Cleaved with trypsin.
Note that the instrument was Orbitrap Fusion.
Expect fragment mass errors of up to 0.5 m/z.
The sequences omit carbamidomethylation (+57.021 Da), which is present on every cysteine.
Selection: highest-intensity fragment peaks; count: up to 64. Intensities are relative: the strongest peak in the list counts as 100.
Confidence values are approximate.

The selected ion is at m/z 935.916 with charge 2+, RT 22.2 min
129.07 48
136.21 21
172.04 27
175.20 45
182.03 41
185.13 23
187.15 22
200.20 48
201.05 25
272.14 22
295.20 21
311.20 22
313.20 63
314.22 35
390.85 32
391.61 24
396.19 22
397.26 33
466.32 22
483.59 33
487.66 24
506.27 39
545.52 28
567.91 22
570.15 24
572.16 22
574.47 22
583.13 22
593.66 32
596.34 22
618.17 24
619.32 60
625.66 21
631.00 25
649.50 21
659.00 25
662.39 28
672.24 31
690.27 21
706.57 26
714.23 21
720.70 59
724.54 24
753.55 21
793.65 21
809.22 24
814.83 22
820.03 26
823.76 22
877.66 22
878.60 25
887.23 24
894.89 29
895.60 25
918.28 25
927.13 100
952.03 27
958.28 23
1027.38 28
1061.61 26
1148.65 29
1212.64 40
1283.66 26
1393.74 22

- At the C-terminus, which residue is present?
  Arginine [R].

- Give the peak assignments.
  {"y1 +R": 175.20, "y4 +DSE": 506.27, "y5 +L": 619.32, "y6 +A": 690.27, "y11": 1212.64, "y12 +A": 1283.66, "b2 +QA": 200.20, "b3 +I": 313.20, "b3-H2O": 295.20, "b4-H2O": 396.19, "b4-NH3": 397.26, "a2": 172.04, "precursor-H2O++": 927.13}

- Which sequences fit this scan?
  QAITSSASGCM(ox)AALDSER - almost certain, 99%

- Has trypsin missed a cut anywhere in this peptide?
  None present.

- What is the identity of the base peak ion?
  m/z 927.13 is precursor-H2O++: the whole peptide after loss of water.